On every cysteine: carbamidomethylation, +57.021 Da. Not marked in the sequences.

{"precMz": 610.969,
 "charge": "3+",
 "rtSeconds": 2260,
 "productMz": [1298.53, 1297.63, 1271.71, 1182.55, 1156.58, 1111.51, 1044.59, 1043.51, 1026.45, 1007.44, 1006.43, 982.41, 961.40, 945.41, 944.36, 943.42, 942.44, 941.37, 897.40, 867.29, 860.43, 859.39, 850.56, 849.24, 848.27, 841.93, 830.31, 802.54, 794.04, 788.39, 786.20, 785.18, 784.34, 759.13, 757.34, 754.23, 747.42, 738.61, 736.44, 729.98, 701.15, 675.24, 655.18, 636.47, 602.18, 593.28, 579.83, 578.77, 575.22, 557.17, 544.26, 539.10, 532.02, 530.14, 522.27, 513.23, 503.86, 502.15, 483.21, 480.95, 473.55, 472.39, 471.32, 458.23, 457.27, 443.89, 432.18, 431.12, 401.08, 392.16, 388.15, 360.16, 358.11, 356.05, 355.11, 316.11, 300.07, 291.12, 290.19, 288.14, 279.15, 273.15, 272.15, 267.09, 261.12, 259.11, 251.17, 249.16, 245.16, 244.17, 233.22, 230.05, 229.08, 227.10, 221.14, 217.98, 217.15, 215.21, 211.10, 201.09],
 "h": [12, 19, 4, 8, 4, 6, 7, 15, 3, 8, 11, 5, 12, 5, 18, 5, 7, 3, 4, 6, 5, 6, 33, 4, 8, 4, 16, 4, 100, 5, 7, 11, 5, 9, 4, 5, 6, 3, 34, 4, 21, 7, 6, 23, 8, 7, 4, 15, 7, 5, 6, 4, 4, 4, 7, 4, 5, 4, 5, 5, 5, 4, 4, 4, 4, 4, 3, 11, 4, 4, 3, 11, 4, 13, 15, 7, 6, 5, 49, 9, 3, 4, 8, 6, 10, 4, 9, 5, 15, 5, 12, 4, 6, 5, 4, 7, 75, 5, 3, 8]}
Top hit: MLDAEDIVGTARPDEKA
Probability: 0.99
Other contenders: n/a
Modified residues: none
Molecular formula: C76H127N21O29S
From protein: Alpha-actinin-1 (ACTN1, P12814)
Protein positions: 221-237
Measured neutral mass: 1829.885 Da
Peptide ends: one end was not made by the enzyme
Stretches of unproven order: V8-A17
Fragment annotation: 794.04: y15++ | 217.15: a2 | 736.44: y14++ | 850.56: y16++ | 636.47: y12++ | 701.15: y13++ | 944.36: b9 or y9 | 1043.51: y10 | 578.77: y11++ | 245.16: b2 | 431.12: b4 | 360.16: b3 | 201.09: y2-NH3 | 1044.59: y10 13C | 522.27: y10++ | 675.24: b6 | 227.10: b2-H2O | 788.39: b7 | 1156.58: y11 | 1271.71: y12 | 432.18: b4 13C

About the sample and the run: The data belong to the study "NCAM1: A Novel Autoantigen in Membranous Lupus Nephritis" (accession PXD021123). Material from Homo sapiens was analysed. Cleavage enzyme: trypsin. Spectrometer: Orbitrap Fusion Lumos. MS2 resolution: low (0.5 m/z tolerance).